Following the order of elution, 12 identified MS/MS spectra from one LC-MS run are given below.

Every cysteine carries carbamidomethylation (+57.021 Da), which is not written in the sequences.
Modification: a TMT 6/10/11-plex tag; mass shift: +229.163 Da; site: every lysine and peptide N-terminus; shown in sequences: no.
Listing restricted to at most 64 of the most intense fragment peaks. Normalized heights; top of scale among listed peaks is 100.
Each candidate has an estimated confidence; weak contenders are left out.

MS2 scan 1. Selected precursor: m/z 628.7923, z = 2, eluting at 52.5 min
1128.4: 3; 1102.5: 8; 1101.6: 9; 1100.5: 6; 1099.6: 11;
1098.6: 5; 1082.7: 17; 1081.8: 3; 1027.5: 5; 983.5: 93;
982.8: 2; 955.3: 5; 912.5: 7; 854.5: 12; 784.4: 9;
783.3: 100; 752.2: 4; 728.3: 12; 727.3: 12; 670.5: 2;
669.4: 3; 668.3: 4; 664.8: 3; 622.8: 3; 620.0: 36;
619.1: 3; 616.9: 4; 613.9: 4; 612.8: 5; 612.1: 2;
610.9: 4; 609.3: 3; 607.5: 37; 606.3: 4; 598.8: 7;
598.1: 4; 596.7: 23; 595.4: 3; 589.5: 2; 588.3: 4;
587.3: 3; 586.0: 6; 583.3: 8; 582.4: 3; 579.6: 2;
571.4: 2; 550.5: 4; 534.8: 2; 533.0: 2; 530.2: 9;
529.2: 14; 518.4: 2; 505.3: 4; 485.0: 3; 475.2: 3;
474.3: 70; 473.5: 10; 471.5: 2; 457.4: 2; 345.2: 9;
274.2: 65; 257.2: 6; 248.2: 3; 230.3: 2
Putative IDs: {"DCYDAEVR": "99%"}
Precursor mass error: -0.4 ppm; Residues the ladder does not order: none
Peak labels:
257.2: y2-NH3
274.2: y2
345.2: b1
474.3: y4
475.2: y4 isotope
505.3: b2
571.4: y5-H2O
620.0: precursor-H2O²⁺
668.3: b3
783.3: b4
784.4: b4 isotope
854.5: b5
912.5: y7
983.5: b6
1082.7: b7

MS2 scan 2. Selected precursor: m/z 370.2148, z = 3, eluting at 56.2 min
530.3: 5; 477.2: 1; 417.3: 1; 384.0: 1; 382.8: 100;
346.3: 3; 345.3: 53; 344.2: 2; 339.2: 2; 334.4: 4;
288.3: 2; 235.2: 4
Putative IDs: {"DPHIELR": "99%"}
Precursor mass error: -1.2 ppm; Residues the ladder does not order: I4-E5, L6-R7
Peak labels:
288.3: y2
334.4: y5²⁺
345.3: b1
382.8: y6²⁺
530.3: y4

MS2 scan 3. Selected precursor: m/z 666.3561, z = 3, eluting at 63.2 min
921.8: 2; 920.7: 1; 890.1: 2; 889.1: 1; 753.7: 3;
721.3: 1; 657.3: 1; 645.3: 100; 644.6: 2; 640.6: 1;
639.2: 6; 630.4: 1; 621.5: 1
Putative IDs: {"M(ox)DNDRPGVQVTYK": "90%"}
Precursor mass error: +0.6 ppm; Residues the ladder does not order: M1-D2, N3-D4, R5-K13
Peak labels:
639.2: y9²⁺
753.7: y11²⁺

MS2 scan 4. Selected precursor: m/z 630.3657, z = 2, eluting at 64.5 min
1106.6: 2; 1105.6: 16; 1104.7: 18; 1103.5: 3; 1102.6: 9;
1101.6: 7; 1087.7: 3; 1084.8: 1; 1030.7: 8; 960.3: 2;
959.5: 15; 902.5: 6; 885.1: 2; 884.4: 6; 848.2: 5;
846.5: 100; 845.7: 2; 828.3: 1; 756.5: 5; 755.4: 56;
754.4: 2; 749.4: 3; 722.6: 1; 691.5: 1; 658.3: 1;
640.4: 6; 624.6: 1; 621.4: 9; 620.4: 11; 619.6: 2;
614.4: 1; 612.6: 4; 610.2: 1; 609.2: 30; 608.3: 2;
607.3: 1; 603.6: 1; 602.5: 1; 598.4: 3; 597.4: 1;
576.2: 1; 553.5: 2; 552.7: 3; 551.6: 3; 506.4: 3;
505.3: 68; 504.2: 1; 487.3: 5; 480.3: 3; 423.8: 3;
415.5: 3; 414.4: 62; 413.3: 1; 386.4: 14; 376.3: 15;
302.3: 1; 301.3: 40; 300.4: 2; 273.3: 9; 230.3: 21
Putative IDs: {"ALPEDEK": "99%"}
Precursor mass error: -0.5 ppm; Residues the ladder does not order: none
Peak labels:
273.3: a1
301.3: b1
376.3: y1
386.4: a2
414.4: b2
415.5: b2 isotope
423.8: y5²⁺
480.3: y6²⁺
487.3: y2-H2O
505.3: y2
506.4: y2 isotope
620.4: y3
640.4: b4
749.4: y4
755.4: b5
756.5: b5 isotope
846.5: y5
884.4: b6
959.5: y6
960.3: y6 isotope

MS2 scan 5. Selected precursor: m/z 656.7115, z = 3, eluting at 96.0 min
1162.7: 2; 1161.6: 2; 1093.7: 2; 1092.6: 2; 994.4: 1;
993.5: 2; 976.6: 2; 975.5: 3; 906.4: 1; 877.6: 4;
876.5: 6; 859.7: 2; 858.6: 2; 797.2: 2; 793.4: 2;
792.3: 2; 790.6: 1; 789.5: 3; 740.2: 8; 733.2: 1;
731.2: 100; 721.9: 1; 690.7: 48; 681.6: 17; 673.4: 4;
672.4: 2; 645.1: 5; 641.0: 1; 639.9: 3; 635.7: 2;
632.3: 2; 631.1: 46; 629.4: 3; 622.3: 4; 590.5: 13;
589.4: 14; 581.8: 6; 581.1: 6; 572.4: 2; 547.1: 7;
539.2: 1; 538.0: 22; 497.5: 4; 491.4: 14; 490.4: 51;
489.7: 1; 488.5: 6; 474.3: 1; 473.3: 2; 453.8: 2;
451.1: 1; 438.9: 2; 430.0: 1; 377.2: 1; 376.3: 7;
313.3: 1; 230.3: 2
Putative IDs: {"VSNVYGGSVSVTVNK": "99%"}
Precursor mass error: +1.7 ppm; Residues the ladder does not order: V1-V4, Y5-G7
Peak labels:
376.3: y1
377.2: y1 isotope
453.8: b7²⁺
473.3: y2-NH3
490.4: y2
491.4: y2 isotope
497.5: b8²⁺
538.0: b9-H2O²⁺
572.4: y3-NH3
589.4: y3
629.4: b4
631.1: b11-H2O²⁺
639.9: b11²⁺
673.4: y4-NH3
681.6: b12-H2O²⁺
690.7: b12²⁺
731.2: b13-H2O²⁺
740.2: b13²⁺
789.5: y5
790.6: y5 isotope
876.5: y6
877.6: y6 isotope
993.5: b8
994.4: b8 isotope
1092.6: b9

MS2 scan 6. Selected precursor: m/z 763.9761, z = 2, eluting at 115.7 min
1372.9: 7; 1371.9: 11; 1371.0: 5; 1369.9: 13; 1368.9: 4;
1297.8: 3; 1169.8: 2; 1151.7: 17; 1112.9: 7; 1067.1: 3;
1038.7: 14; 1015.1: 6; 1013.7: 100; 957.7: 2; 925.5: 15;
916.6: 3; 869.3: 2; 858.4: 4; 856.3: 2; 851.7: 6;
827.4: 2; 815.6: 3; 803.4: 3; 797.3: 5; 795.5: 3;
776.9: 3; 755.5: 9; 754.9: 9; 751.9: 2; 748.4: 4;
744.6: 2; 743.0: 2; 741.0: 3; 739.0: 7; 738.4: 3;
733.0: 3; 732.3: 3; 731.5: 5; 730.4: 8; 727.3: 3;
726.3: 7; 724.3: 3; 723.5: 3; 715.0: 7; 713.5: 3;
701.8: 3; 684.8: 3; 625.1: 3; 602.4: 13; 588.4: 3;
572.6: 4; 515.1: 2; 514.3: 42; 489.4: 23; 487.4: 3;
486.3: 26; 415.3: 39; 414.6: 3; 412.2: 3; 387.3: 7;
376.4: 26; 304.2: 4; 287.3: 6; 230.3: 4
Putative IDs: {"GQVPWQIIK": "99%"}
Precursor mass error: -0.6 ppm; Residues the ladder does not order: none
Peak labels:
287.3: b1
376.4: y1
387.3: a2
415.3: b2
486.3: a3
489.4: y2
514.3: b3
515.1: b3 isotope
602.4: y3
713.5: y4-NH3
754.9: precursor-H2O²⁺
797.3: b5
916.6: y5
925.5: b6
1013.7: y6
1038.7: b7
1112.9: y7
1151.7: b8

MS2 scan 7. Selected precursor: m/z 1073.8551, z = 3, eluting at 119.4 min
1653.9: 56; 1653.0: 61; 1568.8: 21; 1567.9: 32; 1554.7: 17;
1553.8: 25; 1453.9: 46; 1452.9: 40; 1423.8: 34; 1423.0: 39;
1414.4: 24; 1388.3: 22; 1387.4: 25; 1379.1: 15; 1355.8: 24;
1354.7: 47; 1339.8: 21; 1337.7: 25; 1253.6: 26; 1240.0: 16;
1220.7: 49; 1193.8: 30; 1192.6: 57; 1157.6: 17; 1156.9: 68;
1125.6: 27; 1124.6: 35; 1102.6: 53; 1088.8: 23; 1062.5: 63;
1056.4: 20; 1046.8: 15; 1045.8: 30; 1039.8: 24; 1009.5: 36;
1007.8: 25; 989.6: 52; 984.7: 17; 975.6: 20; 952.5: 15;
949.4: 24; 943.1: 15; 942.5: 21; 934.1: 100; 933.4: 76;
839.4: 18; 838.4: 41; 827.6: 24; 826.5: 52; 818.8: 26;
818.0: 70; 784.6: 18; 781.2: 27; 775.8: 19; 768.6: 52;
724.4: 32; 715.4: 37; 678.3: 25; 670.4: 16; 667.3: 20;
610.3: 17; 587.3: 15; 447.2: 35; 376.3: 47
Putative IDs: {"DQIESM(ox)GGEFLTVNVTEDGNGGGGYAK": "99%"}
Precursor mass error: -0.3 ppm; Residues the ladder does not order: D1-E4, S5-M6, G7-E9
Peak labels:
376.3: y1
447.2: y2
610.3: y3
667.3: y4
670.4: b10²⁺
715.4: b4
724.4: y5
784.6: y14²⁺
818.0: b13-H2O²⁺
838.4: y7
839.4: y7 isotope
933.4: b15²⁺
949.4: b6
952.5: y8
1009.5: y9
1039.8: b17-H2O²⁺
1124.6: y10
1125.6: y10 isotope
1192.6: b9
1193.8: b9 isotope
1253.6: y11
1337.7: y12-NH3
1339.8: b10
1354.7: y12
1355.8: y12 isotope
1387.4: b25²⁺
1423.0: b26²⁺
1452.9: b11
1453.9: y13
1553.8: b12
1554.7: b12 isotope
1567.9: y14
1568.8: y14 isotope
1653.0: b13
1653.9: b13 isotope

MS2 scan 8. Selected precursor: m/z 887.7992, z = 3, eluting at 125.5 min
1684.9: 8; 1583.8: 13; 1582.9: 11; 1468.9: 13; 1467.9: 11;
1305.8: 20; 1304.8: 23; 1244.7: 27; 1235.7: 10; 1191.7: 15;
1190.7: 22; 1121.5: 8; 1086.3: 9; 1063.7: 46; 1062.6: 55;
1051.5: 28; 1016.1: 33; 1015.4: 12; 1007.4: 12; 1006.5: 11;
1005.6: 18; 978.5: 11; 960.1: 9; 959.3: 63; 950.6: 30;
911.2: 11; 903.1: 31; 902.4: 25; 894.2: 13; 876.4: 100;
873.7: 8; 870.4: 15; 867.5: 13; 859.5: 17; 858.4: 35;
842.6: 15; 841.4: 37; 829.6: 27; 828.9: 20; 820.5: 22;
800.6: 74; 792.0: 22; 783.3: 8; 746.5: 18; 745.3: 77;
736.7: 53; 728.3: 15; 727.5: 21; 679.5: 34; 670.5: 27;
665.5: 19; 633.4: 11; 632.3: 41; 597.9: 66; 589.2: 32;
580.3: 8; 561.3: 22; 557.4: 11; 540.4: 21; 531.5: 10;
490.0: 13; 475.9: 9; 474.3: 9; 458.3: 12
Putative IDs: {"VEVLGNHTDYNQGFILASAIDR": "99%"}
Precursor mass error: -0.1 ppm; Residues the ladder does not order: V1-E2, G5-N6, A19-R22
Peak labels:
458.3: b2
474.3: y4
490.0: b7²⁺
557.4: b3
561.3: y5
597.9: b9²⁺
632.3: y6
633.4: y6 isotope
670.5: b4
679.5: b10²⁺
736.7: b11²⁺
745.3: y7
800.6: b12²⁺
828.9: b13²⁺
841.4: b6
858.4: y8
859.5: y8 isotope
911.2: y16²⁺
959.3: b15²⁺
978.5: b7
1005.6: y9
1006.5: y9 isotope
1015.4: b16²⁺
1051.5: b17²⁺ or a8
1062.6: y10
1063.7: y10 isotope
1190.7: y11
1191.7: y11 isotope
1304.8: y12
1305.8: y12 isotope
1467.9: y13
1582.9: y14

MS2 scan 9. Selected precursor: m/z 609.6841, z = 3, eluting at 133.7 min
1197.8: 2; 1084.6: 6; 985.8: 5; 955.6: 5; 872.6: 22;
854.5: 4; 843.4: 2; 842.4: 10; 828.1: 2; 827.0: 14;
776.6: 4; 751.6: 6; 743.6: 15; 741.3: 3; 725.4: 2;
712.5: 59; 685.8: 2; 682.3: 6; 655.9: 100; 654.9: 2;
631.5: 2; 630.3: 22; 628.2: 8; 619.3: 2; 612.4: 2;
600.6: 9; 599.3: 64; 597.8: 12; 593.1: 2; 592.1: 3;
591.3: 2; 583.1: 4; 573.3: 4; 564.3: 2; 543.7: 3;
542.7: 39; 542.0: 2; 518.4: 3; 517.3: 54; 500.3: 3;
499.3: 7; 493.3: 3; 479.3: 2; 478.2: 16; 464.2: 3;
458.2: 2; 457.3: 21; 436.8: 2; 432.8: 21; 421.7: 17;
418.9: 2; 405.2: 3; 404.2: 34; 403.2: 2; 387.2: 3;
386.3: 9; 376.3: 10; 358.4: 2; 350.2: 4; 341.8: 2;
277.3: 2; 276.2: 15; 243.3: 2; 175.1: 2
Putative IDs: {"QVPQCIELLLQTR": "99%"}
Precursor mass error: +1.0 ppm; Residues the ladder does not order: Q1-V2, P3-Q4
Peak labels:
175.1: y1
276.2: y2
386.3: y3-H2O
404.2: y3
405.2: y3 isotope
421.7: b5²⁺
457.3: b2
458.2: b2 isotope
478.2: b6²⁺
493.3: y8²⁺
499.3: y4-H2O
517.3: y4
518.4: y4 isotope
542.7: b7²⁺
573.3: y9²⁺
599.3: b8²⁺
628.2: y10-H2O²⁺
630.3: y5
631.5: y5 isotope
655.9: b9²⁺
682.3: b4
685.8: y11²⁺
712.5: b10²⁺
743.6: y6
776.6: b11²⁺
827.0: b12²⁺
842.4: b5
843.4: b5 isotope
854.5: y7-H2O
872.6: y7
955.6: b6
1084.6: b7

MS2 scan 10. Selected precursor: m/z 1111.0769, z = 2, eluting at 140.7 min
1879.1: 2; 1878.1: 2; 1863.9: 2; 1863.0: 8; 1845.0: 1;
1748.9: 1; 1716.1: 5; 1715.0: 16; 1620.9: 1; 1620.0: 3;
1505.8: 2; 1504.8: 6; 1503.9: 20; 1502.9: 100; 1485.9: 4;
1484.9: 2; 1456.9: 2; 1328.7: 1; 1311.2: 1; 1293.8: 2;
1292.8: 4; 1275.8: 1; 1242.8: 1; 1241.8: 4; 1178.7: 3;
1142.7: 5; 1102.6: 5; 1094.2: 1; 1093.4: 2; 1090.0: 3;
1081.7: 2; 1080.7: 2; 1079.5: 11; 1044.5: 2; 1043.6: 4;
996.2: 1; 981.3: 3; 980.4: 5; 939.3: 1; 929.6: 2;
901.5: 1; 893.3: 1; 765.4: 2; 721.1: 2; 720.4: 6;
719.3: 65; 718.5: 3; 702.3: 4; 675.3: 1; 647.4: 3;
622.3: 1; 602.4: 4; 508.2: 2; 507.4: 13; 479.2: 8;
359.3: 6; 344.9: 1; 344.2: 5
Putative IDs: {"NYPDPLNVVSQYGADALR": "99%"}
Precursor mass error: +0.7 ppm; Residues the ladder does not order: P3-D4, P5-L6, G13-D15, A16-R18
Peak labels:
344.2: b1
359.3: y3
479.2: a2
507.4: b2
508.2: b2 isotope
602.4: y6
702.3: b4-NH3
719.3: b4
720.4: b4 isotope
765.4: y7
929.6: b6
1043.6: b7
1044.5: b7 isotope
1079.5: y10
1142.7: b8
1178.7: y11
1241.8: b9
1242.8: b9 isotope
1292.8: y12
1293.8: y12 isotope
1328.7: b10
1456.9: b11
1484.9: y14-H2O
1485.9: y14-NH3
1502.9: y14
1503.9: y14 isotope
1620.0: b12
1620.9: b12 isotope
1715.0: y16
1716.1: y16 isotope
1845.0: b15-H2O
1863.0: b15
1863.9: b15 isotope

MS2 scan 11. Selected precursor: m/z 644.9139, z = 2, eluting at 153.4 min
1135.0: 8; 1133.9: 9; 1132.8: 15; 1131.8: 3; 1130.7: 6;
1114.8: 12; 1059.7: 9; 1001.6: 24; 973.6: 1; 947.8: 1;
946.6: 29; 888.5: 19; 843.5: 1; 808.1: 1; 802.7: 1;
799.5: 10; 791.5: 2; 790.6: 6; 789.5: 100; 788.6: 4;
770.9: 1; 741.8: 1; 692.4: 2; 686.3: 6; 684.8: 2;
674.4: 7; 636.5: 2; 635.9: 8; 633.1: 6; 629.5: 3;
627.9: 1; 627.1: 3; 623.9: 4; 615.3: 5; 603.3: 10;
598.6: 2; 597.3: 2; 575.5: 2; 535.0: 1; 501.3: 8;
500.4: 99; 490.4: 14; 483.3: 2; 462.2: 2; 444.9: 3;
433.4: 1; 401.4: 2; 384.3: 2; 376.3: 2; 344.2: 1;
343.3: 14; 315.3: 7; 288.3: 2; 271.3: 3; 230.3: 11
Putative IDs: {"LFLADVLLR": "99%"}
Precursor mass error: +1.2 ppm; Residues the ladder does not order: none
Peak labels:
271.3: y2-NH3
315.3: a1
343.3: b1
401.4: y3
490.4: b2
500.4: y4
501.3: y4 isotope
603.3: b3
615.3: y5
635.9: precursor-H2O²⁺
674.4: b4
686.3: y6
789.5: b5
790.6: b5 isotope
799.5: y7
888.5: b6
946.6: y8
1001.6: b7
1114.8: b8

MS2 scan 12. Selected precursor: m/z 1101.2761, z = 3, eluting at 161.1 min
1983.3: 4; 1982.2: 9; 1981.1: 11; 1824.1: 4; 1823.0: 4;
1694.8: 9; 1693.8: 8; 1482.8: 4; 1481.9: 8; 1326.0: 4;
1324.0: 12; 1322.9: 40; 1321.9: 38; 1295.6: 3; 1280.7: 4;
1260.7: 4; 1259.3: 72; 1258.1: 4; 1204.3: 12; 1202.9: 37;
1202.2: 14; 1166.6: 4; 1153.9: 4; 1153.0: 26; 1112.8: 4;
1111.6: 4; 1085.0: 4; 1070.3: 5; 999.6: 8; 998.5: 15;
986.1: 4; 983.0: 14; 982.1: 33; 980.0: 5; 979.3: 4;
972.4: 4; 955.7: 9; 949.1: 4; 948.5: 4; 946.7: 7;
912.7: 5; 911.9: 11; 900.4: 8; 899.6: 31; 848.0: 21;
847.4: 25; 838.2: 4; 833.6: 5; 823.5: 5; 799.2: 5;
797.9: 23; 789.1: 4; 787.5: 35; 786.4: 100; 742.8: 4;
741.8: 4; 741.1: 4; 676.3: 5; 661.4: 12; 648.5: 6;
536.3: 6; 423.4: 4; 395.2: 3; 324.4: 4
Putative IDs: {"GVFATQDFAEGELVESAPIIVIPGQQK": "90%"}
Precursor mass error: +1.6 ppm; Residues the ladder does not order: G1-Q6, F8-A9, G11-E12, P18-I19, P23-K27
Peak labels:
661.4: y10²⁺
786.4: y5
787.5: y5 isotope
789.1: b13-H2O²⁺
797.9: b13²⁺
833.6: b6
847.4: b14²⁺
899.6: y6
900.4: y6 isotope
911.9: b15²⁺
948.5: b7
955.7: b16²⁺
982.1: b17-H2O²⁺
998.5: y7
999.6: y7 isotope
1111.6: y8
1153.0: b20²⁺
1166.6: b9
1202.2: b21²⁺
1295.6: b10
1321.9: y10
1481.9: b12
1482.8: b12 isotope
1693.8: b14
1694.8: b14 isotope
1823.0: b15
1824.1: b15 isotope
1981.1: b17
1982.2: b17 isotope

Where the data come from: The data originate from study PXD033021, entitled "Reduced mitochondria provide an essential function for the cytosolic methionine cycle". Species: Paratrimastix pyriformis. Experimental condition: material: cells; tmt channels: differential centrifugation subcellular fractions (LOPIT). Proteins were cut into peptides with trypsin. Spectra were recorded on Orbitrap Fusion using CID fragmentation. The fragment scans are low resolution (about ±0.5 m/z).